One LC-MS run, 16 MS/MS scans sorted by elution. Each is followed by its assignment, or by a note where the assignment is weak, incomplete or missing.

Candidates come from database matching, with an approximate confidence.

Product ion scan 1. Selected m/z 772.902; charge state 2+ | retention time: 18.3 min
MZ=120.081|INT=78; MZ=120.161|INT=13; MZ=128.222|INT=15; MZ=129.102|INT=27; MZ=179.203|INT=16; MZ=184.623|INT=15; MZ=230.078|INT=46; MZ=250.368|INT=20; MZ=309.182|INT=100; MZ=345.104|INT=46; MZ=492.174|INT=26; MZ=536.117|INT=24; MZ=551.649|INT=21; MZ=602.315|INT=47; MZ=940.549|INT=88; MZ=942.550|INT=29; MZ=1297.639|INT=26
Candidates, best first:
1. NDDFLPIKPTEQK, fairly confident
Theoretical neutral mass: 1543.7882 Da
Intensity explained: 56%
Measured neutral mass: 1543.789 Da
Fragment annotation: 120.081 F immonium | 129.102 y1-H2O+ | 230.078 b2+ | 345.104 b3+ | 492.174 b4+ | 602.315 y5+ | 940.549 y8+

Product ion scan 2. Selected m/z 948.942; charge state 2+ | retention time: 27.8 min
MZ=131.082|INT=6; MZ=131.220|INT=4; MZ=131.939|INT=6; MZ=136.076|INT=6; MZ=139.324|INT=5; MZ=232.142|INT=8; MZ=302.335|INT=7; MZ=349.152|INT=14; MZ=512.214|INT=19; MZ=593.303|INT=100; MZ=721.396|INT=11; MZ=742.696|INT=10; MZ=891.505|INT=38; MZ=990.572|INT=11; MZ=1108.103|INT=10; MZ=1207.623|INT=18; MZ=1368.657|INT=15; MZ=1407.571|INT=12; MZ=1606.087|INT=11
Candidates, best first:
1. [Gln->pyro-Glu]-QPASYC[Carbamidomethyl]GC[Carbamidomethyl]VGLKPTYGR, fairly confident
Theoretical neutral mass: 1895.8658 Da
Intensity explained: 72%
Measured neutral mass: 1895.869 Da
Fragment annotation: 136.076 Y immonium | 232.142 y2+ | 349.152 b4-H2O+ | 512.214 b5-H2O+ | 593.303 y5+ | 721.396 y6+ | 891.505 y8+ | 990.572 y9+ | 1207.623 y11+

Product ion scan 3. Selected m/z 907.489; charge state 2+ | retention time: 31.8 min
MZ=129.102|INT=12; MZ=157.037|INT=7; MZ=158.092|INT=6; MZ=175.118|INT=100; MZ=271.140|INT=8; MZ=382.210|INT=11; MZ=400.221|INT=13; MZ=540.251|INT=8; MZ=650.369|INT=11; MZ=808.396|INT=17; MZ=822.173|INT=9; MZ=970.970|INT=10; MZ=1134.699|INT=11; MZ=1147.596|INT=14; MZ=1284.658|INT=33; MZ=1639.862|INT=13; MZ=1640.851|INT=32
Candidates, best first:
1. AGVATIHSLRPFPYER, fairly confident
Theoretical neutral mass: 1812.9635 Da
Intensity explained: 69%
Measured neutral mass: 1812.963 Da
Fragment annotation: 158.092 y1-NH3+ | 175.118 y1+ | 382.210 b5-H2O+ | 400.221 b5+ | 650.369 b7+ | 808.396 y6+ | 1147.596 y9-NH3+ | 1284.658 y10-NH3+ | 1639.862 b15+

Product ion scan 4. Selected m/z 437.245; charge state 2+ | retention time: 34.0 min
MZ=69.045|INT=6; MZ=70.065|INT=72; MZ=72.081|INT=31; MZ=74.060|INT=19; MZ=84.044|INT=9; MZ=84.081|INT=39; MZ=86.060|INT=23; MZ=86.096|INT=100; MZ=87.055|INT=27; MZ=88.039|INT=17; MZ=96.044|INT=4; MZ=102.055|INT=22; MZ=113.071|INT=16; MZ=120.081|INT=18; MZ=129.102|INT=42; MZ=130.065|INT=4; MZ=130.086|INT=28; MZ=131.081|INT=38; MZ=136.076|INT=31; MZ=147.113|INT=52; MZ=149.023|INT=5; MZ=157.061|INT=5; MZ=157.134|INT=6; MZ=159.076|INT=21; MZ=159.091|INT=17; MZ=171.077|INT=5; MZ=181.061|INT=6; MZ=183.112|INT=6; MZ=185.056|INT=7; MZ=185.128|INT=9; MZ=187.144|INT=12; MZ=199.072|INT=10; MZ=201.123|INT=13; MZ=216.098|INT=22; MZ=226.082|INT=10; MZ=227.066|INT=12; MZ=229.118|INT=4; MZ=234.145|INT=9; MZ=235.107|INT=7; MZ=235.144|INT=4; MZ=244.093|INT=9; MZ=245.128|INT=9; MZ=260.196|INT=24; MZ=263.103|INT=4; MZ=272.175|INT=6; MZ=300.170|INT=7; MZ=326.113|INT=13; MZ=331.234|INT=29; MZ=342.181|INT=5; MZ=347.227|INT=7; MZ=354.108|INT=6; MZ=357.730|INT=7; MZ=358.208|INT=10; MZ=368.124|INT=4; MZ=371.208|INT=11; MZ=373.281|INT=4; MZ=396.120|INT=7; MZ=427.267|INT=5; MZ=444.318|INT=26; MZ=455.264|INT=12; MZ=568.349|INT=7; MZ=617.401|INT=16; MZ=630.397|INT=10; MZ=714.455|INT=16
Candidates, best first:
1. NEWIALK, confident
Theoretical neutral mass: 872.4756 Da
Intensity explained: 47%
Measured neutral mass: 872.475 Da
Fragment annotation: 84.044 E-H2O immonium | 84.081 K-NH3 immonium | 86.096 L/I immonium | 87.055 a1+ | 102.055 E immonium | 129.102 y1-H2O+ | 130.086 y1-NH3+ | 147.113 y1+ | 159.091 W immonium | 216.098 a2+ | 226.082 b2-H2O+ | 227.066 b2-NH3+ | 244.093 b2+ | 260.196 y2+ | 331.234 y3+ | 371.208 internal WIA | 444.318 y4+ | 630.397 y5+

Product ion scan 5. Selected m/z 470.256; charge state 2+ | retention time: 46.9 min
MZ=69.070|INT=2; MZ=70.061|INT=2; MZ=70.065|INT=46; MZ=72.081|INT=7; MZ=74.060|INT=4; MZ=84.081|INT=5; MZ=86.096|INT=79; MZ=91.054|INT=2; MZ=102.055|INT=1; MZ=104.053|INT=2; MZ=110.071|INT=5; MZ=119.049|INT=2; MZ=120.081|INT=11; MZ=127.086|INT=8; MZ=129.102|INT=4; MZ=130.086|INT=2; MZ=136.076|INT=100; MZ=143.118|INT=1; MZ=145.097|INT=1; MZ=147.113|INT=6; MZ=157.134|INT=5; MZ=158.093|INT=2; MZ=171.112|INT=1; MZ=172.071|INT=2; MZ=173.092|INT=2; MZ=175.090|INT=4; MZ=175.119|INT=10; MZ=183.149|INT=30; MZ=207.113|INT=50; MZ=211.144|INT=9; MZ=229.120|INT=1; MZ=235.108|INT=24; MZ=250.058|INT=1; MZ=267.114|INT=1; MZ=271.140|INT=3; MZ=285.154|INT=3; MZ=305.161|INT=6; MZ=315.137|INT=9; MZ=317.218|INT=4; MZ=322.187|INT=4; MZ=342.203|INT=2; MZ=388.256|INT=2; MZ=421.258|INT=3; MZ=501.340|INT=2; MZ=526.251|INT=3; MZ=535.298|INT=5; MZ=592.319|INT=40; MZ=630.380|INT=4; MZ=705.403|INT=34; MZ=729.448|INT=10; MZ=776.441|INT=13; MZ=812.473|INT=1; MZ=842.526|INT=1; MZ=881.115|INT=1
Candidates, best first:
1. YAIGNVFR, confident
Theoretical neutral mass: 938.4974 Da
Intensity explained: 68%
Measured neutral mass: 938.497 Da
Fragment annotation: 72.081 V immonium | 86.096 L/I immonium | 120.081 F immonium | 136.076 Y immonium | 143.118 internal IG-CO | 158.093 y1-NH3+ | 171.112 internal IG | 172.071 internal GN | 175.119 y1+ | 207.113 a2+ | 235.108 b2+ | 271.140 internal GNV | 285.154 internal IGN | 305.161 y2-NH3+ | 322.187 y2+ | 421.258 y3+ | 535.298 y4+ | 592.319 y5+ | 705.403 y6+ | 776.441 y7+

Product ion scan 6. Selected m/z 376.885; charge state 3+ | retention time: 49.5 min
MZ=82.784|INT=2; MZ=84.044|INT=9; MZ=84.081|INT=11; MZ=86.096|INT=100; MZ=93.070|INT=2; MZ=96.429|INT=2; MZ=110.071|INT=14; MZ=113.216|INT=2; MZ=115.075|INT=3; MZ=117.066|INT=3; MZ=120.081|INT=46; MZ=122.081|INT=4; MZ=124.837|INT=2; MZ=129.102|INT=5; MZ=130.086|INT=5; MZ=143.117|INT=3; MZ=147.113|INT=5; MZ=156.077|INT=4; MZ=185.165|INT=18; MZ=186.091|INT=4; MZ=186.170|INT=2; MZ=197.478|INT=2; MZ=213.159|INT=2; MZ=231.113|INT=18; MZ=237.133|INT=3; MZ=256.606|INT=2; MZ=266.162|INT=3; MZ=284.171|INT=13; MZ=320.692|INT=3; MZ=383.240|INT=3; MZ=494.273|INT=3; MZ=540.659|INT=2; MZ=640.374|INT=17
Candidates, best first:
1. EFLVGSLVHK, fairly confident
Theoretical neutral mass: 1127.6339 Da
Intensity explained: 81%
Measured neutral mass: 1127.633 Da
Fragment annotation: 84.044 E-H2O immonium | 84.081 K-NH3 immonium | 86.096 L/I immonium | 110.071 H immonium | 120.081 F immonium | 129.102 y1-H2O+ | 130.086 y1-NH3+ | 147.113 y1+ | 185.165 internal LV-CO | 186.170 internal LV-CO 13C | 213.159 internal LV | 237.133 internal VH | 266.162 y2-H2O+ | 284.171 y2+ | 320.692 y6++ | 383.240 y3+ | 640.374 y6+

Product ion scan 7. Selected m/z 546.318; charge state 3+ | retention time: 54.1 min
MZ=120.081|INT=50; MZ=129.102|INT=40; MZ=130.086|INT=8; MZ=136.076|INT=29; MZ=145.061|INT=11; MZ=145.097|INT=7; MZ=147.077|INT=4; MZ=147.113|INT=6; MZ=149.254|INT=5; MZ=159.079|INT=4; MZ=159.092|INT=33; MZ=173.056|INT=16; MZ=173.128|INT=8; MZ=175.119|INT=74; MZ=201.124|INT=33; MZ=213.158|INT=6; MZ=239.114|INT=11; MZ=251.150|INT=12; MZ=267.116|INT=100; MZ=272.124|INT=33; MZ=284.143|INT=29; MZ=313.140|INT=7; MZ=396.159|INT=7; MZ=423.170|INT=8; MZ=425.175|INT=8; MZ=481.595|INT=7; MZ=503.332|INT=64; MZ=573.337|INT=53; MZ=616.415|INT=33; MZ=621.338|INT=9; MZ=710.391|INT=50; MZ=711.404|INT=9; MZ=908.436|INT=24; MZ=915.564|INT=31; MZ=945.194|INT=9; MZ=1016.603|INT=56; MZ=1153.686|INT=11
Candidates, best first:
1. DGVVIHTGEILSLKR, confident
Theoretical neutral mass: 1635.9308 Da
Intensity explained: 40%
Measured neutral mass: 1635.932 Da
Fragment annotation: 145.061 a2+ | 173.056 b2+ | 175.119 y1+ | 272.124 b3+ | 425.175 internal HTGE | 503.332 y4+ | 616.415 y5+ | 621.338 b6+ | 908.436 b9+ | 915.564 y8+ | 1016.603 y9+

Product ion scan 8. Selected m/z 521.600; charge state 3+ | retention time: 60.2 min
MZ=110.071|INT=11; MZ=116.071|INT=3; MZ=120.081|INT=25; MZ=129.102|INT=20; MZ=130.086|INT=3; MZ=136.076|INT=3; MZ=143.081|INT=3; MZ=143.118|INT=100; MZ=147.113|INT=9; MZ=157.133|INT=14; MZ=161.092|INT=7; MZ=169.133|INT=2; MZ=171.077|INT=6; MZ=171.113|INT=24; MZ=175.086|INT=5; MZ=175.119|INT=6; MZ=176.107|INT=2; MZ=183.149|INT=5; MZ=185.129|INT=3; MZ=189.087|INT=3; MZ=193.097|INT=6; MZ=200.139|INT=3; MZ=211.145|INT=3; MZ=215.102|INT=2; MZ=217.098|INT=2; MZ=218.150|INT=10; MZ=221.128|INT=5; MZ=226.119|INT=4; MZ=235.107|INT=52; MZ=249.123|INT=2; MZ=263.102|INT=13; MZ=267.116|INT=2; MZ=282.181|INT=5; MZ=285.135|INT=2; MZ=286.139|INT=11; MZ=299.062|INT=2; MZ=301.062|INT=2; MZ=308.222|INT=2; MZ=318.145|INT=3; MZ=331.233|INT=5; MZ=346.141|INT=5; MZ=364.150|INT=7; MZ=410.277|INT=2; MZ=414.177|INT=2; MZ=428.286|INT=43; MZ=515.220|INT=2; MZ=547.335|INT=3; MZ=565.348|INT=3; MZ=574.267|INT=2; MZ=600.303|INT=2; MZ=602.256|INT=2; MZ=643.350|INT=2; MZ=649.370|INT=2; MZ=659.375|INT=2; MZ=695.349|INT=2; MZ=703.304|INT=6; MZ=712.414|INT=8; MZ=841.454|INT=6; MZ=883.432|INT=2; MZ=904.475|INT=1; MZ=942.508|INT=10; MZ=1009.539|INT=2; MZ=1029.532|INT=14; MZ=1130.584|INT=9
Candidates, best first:
1. AVDFTSTEFHPLAK, confident
Theoretical neutral mass: 1561.7777 Da
Intensity explained: 86%
Measured neutral mass: 1561.778 Da
Fragment annotation: 110.071 H immonium | 120.081 F immonium | 129.102 y1-H2O+ | 130.086 y1-NH3+ | 143.118 a2+ | 147.113 y1+ | 157.133 internal LA-CO | 161.092 internal TS-CO | 171.077 internal TS-H2O | 171.113 b2+ | 183.149 internal PL-CO | 185.129 internal LA | 189.087 internal TS | 200.139 y2-H2O+ | 211.145 internal PL | 215.102 internal VD | 218.150 y2+ | 221.128 internal FT-CO | 235.107 internal DF-CO | 249.123 internal FT | 263.102 internal DF | 282.181 internal PLA | 285.135 internal FH | 286.139 b3+ | 331.233 y3+ | 346.141 internal DFT-H2O | 364.150 internal DFT | 410.277 y4-H2O+ | 414.177 internal EFH | 428.286 y4+ | 565.348 y5+ | 712.414 y6+ | 841.454 y7+ | 942.508 y8+ | 1029.532 y9+ | 1130.584 y10+

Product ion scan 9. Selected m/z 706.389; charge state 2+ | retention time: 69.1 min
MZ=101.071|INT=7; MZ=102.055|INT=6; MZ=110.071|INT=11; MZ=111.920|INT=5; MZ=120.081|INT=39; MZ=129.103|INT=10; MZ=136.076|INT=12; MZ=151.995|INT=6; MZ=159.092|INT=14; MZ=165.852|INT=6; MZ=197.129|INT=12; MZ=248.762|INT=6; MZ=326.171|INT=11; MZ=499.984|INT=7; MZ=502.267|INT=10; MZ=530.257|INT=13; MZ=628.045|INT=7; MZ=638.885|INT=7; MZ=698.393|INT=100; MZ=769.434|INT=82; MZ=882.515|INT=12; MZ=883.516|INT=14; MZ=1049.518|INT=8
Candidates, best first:
1. ITEWIAPGGVNVR, fairly confident
Theoretical neutral mass: 1410.7619 Da
Intensity explained: 64%
Measured neutral mass: 1410.763 Da
Fragment annotation: 102.055 E immonium | 159.092 W immonium | 197.129 b2-H2O+ | 326.171 b3-H2O+ | 502.267 a4+ | 530.257 b4+ | 698.393 y7+ | 769.434 y8+ | 882.515 y9+

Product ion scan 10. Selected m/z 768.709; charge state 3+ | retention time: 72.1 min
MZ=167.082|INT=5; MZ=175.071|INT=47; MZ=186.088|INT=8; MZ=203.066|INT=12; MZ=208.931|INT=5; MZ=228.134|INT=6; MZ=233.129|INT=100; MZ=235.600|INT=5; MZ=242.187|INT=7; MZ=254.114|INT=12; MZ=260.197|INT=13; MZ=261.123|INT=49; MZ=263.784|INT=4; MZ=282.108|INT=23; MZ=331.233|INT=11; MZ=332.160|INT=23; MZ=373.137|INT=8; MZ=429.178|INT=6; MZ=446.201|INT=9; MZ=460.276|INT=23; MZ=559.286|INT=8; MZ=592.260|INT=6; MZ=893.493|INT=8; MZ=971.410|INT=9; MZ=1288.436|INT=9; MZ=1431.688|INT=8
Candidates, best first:
1. DSPYANLIAAREDNAQDEAIK, tentative
Measured neutral mass: 2303.105 Da
Fragment annotation: 175.071 a2+ | 203.066 b2+ | 242.187 y2-H2O+ | 260.197 y2+ | 282.108 b3-H2O+ | 331.233 y3+ | 332.160 internal PYA | 373.137 internal QDE | 446.201 internal PYAN | 460.276 y4+ | 559.286 internal PYANL

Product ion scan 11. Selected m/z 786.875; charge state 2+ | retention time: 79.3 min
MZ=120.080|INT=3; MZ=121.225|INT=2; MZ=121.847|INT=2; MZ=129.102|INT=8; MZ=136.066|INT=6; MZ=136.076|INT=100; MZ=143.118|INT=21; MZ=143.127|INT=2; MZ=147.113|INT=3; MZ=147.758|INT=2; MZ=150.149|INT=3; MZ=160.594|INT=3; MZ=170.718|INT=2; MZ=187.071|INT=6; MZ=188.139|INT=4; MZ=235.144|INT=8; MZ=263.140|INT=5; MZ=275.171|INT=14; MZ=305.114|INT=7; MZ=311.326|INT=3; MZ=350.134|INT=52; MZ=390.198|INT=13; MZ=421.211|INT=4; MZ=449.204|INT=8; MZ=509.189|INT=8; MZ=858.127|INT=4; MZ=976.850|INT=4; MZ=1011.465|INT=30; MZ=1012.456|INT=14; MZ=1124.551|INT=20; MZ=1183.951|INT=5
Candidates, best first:
1. DAYVLSYEEIDQK, confident
Theoretical neutral mass: 1571.7355 Da
Intensity explained: 76%
Measured neutral mass: 1571.735 Da
Fragment annotation: 129.102 y1-H2O+ | 136.076 Y immonium | 147.113 y1+ | 187.071 b2+ | 235.144 internal YV-CO | 263.140 internal YV | 275.171 y2+ | 350.134 b3+ | 390.198 y3+ | 421.211 a4+ | 449.204 b4+ | 509.189 internal SYEE | 1011.465 y8+ | 1124.551 y9+

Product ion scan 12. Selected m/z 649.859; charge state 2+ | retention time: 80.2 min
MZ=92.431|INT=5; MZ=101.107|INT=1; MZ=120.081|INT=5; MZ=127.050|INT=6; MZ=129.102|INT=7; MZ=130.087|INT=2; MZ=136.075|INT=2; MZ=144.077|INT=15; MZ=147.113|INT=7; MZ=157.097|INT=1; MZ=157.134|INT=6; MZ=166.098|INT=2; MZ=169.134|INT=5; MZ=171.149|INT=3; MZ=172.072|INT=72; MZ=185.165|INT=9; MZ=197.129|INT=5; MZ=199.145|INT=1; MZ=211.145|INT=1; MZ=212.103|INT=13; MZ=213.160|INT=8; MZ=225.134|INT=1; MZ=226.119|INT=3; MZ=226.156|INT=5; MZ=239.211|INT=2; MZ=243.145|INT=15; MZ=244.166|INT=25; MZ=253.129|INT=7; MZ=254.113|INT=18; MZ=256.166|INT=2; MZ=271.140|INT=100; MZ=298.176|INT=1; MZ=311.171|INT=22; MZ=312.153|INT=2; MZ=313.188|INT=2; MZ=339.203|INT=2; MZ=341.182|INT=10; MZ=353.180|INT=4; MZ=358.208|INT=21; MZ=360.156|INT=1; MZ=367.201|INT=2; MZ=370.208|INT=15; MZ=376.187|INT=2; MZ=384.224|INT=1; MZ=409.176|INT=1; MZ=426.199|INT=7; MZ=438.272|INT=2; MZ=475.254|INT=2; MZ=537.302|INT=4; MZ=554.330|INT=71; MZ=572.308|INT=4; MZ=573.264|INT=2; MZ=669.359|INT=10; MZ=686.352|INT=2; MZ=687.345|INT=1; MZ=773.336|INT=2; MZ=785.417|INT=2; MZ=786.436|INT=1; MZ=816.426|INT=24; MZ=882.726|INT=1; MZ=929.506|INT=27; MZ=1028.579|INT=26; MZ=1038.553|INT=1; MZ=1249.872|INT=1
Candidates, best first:
1. NGVVLFDPVNPK, confident
Theoretical neutral mass: 1297.7030 Da
Intensity explained: 91%
Measured neutral mass: 1297.703 Da
Fragment annotation: 101.107 K immonium | 120.081 F immonium | 129.102 y1-H2O+ | 130.087 y1-NH3+ | 144.077 a2+ | 147.113 y1+ | 157.097 internal GV | 169.134 internal PV-CO | 171.149 internal VV-CO | 172.072 b2+ | 185.165 internal VL-CO | 197.129 internal PV | 199.145 internal VV | 212.103 internal NP | 213.160 internal VL | 226.156 y2-H2O+ | 243.145 a3+ | 244.166 y2+ | 253.129 b3-H2O+ | 254.113 b3-NH3+ | 256.166 internal GVV | 271.140 b3+ | 311.171 internal PVN | 312.153 internal DPV | 341.182 y3-NH3+ | 353.180 b4-NH3+ | 358.208 y3+ | 360.156 internal FDP | 370.208 b4+ | 376.187 internal LFD | 426.199 internal DPVN | 475.254 internal VLFD | 537.302 y5-NH3+ | 554.330 y5+ | 669.359 y6+ | 816.426 y7+ | 929.506 y8+ | 1028.579 y9+

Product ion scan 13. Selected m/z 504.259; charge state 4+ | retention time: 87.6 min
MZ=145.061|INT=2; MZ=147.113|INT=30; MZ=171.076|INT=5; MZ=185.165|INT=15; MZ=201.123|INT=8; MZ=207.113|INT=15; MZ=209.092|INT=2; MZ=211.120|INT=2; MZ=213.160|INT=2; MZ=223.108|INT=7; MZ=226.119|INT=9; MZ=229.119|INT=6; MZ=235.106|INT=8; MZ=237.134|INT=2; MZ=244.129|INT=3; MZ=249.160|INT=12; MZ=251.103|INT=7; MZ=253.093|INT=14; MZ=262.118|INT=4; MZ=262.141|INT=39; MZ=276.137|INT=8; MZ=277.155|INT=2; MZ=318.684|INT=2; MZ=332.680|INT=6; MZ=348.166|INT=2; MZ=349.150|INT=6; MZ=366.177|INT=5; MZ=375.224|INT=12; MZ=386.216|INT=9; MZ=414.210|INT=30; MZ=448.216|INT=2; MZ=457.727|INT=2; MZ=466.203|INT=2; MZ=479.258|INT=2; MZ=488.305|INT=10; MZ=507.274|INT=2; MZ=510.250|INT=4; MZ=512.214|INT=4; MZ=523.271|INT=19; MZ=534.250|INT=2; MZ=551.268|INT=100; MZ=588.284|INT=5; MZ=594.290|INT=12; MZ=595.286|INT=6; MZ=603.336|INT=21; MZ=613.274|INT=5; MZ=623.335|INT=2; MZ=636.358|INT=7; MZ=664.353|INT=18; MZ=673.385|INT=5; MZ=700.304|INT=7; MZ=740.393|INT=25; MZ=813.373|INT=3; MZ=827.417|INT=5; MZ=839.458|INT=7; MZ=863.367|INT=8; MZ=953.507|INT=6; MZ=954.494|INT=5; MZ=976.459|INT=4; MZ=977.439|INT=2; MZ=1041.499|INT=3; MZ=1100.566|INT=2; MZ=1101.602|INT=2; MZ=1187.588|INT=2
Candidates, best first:
1. ARGEHLYSFNVHDLLDK, confident
Theoretical neutral mass: 2013.0068 Da
Intensity explained: 80%
Measured neutral mass: 2013.007 Da
Fragment annotation: 147.113 y1+ | 201.123 internal DL-CO | 207.113 internal SF-CO | 211.120 b2-NH3+ | 223.108 internal YS-CO | 229.119 internal DL | 235.106 internal SF | 237.134 internal VH | 244.129 y2-H2O+ | 249.160 internal LY-CO | 251.103 internal YS | 253.093 internal HD | 262.118 internal FN | 262.141 y2+ | 276.137 b5++ | 277.155 internal LY | 332.680 b6++ | 349.150 internal SFN | 366.177 internal HDL | 375.224 y3+ | 386.216 a4+ | 414.210 b4+ | 448.216 internal SFNV | 457.727 b8++ | 466.203 internal NVHD | 479.258 internal HDLL | 488.305 y4+ | 512.214 internal YSFN | 523.271 a5+ | 551.268 b5+ | 588.284 b10++ | 603.336 y5+ | 636.358 a6+ | 664.353 b6+ | 740.393 y6+ | 827.417 b7+ | 839.458 y7+ | 953.507 y8+ | 1100.566 y9+

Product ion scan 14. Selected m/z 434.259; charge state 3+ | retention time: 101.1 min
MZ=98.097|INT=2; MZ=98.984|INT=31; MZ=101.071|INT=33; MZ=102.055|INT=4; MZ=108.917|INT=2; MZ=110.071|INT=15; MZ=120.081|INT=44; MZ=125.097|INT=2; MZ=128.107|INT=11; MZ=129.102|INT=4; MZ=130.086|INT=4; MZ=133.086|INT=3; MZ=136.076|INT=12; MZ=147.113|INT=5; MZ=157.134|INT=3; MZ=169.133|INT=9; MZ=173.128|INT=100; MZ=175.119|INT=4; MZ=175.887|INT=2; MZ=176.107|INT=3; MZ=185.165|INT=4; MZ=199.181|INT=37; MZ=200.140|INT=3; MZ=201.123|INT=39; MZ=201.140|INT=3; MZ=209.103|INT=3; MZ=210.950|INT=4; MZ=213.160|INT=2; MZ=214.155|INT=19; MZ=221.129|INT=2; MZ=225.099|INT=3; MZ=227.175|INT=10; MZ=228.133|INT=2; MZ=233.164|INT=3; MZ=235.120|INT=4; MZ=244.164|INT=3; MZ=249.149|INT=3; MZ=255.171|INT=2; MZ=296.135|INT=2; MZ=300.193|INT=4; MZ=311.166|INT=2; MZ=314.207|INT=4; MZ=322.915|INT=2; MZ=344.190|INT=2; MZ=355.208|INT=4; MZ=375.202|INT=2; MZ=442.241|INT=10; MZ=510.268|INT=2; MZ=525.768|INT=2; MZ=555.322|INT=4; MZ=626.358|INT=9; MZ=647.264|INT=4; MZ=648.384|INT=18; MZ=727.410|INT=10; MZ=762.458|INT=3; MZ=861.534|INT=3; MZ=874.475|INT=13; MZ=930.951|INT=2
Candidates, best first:
1. SILIFTAISHAK, confident
Theoretical neutral mass: 1299.7551 Da
Intensity explained: 59%
Measured neutral mass: 1299.755 Da
Fragment annotation: 110.071 H immonium | 120.081 F immonium | 129.102 y1-H2O+ | 130.086 y1-NH3+ | 147.113 y1+ | 173.128 a2+ | 199.181 internal IL-CO | 200.140 y2-H2O+ | 201.123 b2+ | 209.103 internal HA | 225.099 internal SH | 227.175 internal IL | 296.135 internal SHA | 314.207 b3+ | 355.208 y3+ | 442.241 y4+ | 555.322 y5+ | 626.358 y6+ | 727.410 y7+ | 874.475 y8+

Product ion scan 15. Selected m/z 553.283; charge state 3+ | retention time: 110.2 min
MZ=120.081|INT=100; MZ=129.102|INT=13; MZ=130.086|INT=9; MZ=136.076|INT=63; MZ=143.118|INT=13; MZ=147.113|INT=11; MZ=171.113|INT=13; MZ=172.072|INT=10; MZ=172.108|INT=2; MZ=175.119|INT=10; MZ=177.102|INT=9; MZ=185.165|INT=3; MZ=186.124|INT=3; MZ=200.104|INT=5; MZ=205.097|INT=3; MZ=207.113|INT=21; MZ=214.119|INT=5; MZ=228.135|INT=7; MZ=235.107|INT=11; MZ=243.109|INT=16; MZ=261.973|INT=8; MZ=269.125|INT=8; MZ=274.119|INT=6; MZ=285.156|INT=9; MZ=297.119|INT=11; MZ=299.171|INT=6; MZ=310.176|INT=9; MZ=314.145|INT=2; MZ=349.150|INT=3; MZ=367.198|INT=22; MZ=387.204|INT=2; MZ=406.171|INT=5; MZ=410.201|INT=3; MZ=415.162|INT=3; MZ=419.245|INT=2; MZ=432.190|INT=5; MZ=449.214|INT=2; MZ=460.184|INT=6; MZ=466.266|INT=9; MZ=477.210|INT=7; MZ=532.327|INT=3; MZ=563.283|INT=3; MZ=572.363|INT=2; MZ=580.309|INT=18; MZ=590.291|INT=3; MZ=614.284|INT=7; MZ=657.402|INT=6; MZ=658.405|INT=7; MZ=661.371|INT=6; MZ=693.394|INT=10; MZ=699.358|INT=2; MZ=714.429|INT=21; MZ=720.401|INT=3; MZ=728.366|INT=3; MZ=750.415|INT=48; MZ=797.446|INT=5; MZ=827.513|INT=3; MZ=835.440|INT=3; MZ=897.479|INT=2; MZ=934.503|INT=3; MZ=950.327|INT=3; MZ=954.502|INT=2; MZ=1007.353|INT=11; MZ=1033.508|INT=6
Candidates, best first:
1. YANGALNGFGLNVGYK, confident
Theoretical neutral mass: 1656.8260 Da
Intensity explained: 75%
Measured neutral mass: 1656.827 Da
Fragment annotation: 120.081 F immonium | 129.102 y1-H2O+ | 130.086 y1-NH3+ | 136.076 Y immonium | 143.118 internal GL-CO | 147.113 y1+ | 171.113 internal GL | 172.072 internal NG | 177.102 internal GF-CO | 186.124 internal NV-CO | 205.097 internal GF | 207.113 a2+ | 214.119 internal NV | 228.135 internal LN | 235.107 b2+ | 243.109 internal ANG | 285.156 internal LNG | 299.171 internal ALN | 310.176 y2+ | 314.145 internal ANGA | 349.150 b3+ | 367.198 y3+ | 406.171 b4+ | 449.214 a5+ | 460.184 b5-NH3+ | 466.266 y4+ | 477.210 b5+ | 563.283 y5-NH3+ | 580.309 y5+ | 590.291 b6+ | 693.394 y6+ | 750.415 y7+ | 897.479 y8+ | 954.502 y9+

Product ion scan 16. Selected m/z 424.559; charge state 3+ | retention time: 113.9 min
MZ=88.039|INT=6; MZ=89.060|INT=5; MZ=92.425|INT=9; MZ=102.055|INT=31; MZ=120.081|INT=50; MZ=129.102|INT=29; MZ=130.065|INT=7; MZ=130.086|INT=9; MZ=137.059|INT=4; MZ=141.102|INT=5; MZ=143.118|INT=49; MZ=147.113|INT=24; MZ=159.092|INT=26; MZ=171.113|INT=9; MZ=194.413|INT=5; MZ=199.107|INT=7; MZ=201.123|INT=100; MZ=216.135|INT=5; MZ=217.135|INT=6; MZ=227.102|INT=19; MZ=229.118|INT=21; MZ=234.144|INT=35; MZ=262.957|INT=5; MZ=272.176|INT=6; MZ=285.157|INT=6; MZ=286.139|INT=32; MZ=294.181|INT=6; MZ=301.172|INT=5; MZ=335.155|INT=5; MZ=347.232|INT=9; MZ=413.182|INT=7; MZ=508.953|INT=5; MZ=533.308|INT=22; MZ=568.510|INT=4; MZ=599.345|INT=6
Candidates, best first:
1. DLGINPEWISK, confident
Theoretical neutral mass: 1270.6558 Da
Intensity explained: 77%
Measured neutral mass: 1270.655 Da
Fragment annotation: 88.039 a1+ | 102.055 E immonium | 129.102 y1-H2O+ | 130.086 y1-NH3+ | 143.118 internal LG-CO | 147.113 y1+ | 159.092 W immonium | 171.113 internal LG | 199.107 internal PE-CO | 201.123 a2+ | 216.135 y2-H2O+ | 227.102 internal PE | 229.118 b2+ | 234.144 y2+ | 285.157 internal GIN | 286.139 b3+ | 347.232 y3+ | 413.182 internal PEW | 533.308 y4+

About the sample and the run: Sample details: organism: Helicobacter pylori. The sample was digested using trypsin.